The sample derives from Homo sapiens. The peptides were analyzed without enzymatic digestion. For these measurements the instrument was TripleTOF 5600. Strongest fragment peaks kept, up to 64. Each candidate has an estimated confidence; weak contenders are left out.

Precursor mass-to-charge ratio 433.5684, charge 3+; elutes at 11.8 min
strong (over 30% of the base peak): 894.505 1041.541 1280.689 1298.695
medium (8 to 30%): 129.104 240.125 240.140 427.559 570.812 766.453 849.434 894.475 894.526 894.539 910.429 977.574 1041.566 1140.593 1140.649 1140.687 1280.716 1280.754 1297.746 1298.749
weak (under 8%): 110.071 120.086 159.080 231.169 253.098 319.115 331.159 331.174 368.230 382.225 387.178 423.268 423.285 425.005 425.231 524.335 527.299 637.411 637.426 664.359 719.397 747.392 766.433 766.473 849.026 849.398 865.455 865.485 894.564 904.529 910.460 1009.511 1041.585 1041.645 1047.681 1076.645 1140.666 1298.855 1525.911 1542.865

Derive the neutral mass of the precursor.
1297.683 Da, from (m/z − 1.00728) × 3.

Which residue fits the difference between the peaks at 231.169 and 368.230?
A residue mass of 137.059, that of histidine (H), matches the observed gap of 137.061.

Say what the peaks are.
231.169 -> y2 +VL; 368.230 -> y3 +H; 524.335 -> y4 +R; 637.411 -> y5 +I; 766.453 -> y6 +E; 894.526 -> y8 +GA; 1041.541 -> y9 +M(ox); 570.812 -> y10^2 +V; 427.559 -> precursor-H2O^3; 110.071 -> imm H

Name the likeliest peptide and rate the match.
GTVM(ox)GAEIRHVL (prob. 0.95) or GTVM(ox)GAELRHVL (prob. 0.05)

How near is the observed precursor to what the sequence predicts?
Theory gives m/z 433.5677; the error is then +1.6 ppm.

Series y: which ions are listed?
y2, y3, y4, y5, y6, y8, y9 and y10.

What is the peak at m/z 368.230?
For m/z 368.230, the assignment is y3: the last 3 residues (HVL), charge 1+.